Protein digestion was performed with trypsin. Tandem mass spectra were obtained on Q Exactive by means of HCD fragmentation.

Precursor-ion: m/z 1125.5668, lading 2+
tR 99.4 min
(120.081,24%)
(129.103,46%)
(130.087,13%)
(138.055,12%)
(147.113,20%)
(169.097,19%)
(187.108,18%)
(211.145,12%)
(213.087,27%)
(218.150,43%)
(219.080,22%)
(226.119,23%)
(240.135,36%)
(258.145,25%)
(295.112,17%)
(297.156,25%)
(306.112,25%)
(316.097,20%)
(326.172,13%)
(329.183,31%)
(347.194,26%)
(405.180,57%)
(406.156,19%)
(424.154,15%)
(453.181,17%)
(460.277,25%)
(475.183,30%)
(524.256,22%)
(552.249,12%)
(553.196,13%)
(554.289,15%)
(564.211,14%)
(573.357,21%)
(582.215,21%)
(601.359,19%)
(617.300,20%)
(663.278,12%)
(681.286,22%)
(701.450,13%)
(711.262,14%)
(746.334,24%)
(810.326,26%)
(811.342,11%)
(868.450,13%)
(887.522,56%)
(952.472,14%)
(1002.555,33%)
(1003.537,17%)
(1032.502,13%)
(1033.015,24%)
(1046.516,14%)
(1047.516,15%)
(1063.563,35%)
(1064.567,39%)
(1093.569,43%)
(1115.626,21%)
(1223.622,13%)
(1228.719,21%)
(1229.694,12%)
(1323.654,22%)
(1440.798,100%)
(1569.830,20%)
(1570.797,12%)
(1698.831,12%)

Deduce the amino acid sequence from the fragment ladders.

Precursor (2+) at m/z 1125.5668: neutral mass 2249.119 Da.

y ions read from the C-terminal end; the starting point is water plus a proton (19.018):
y1 147.113: +128.095 = K
y2 218.150: +71.037 = A
y3 347.194: +129.044 = E
y4 460.277: +113.083 = L/I
y5 573.357: +113.080 = L/I
y6 701.450: +128.093 = K
y? 887.522: +186.072 = a gap that fits W, or A + D, or E + G (order open)
y? 1002.555: +115.033 = D
y? 1115.626: +113.071 = L/I
y? 1228.719: +113.093 = L/I
y? 1440.798: +212.079 = a gap that fits D + P (order open)
y? 1569.830: +129.032 = E
End of the y ladder to MH+: 680.30 = a gap (residues unknown)

b series, read from the N-terminus, beginning at a proton (1.007):
b2 187.108: +186.101 = a gap that fits S + V (order open)
b3 258.145: +71.037 = A
b4 405.180: +147.035 = M(+15.99)
b5 552.249: +147.069 = F
b6 681.286: +129.037 = E
b7 810.326: +129.040 = E

From these steps alone: [gap 186.101]AM(+15.99)FEE[gap 212.079]LLD[gap 186.072]KLLEAK. Leu and Ile weigh the same, so both are written L.

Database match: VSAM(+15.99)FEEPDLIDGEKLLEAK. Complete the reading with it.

VS accounts for the 186.101 gap (calc. 186.100).
PD accounts for the 212.079 gap (calc. 212.080).
GE accounts for the 186.072 gap (calc. 186.064).
The peptide's calculated mass is 2249.114 Da.

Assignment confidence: high, 99%
Peak assignments:
147.113 y(1)
218.150 y(2)
347.194 y(3)
460.277 y(4)
573.357 y(5)
701.450 y(6)
887.522 y(8)
1002.555 y(9)
1115.626 y(10)
1228.719 y(11)
1440.798 y(13)
1569.830 y(14)
1032.502 y(18) 2+
187.108 b(2)
258.145 b(3)
405.180 b(4)
552.249 b(5)
681.286 b(6)
810.326 b(7)
952.472 b(17) 2+
129.103 y(1)-H2O
130.087 y(1)-NH3
329.183 y(3)-H2O
169.097 b(2)-H2O
240.135 b(3)-H2O
663.278 b(6)-H2O
746.334 b(7)-CH4SO
524.256 a(5)
1093.569 p-CH4SO 2+
213.087 int. PD
219.080 int. AM(+15.99)
295.112 int. M(+15.99)F
306.112 int. SAM(+15.99)
326.172 int. PDL
424.154 int. M(+15.99)FE
453.181 int. SAM(+15.99)F
553.196 int. M(+15.99)FEE
120.081 immonium F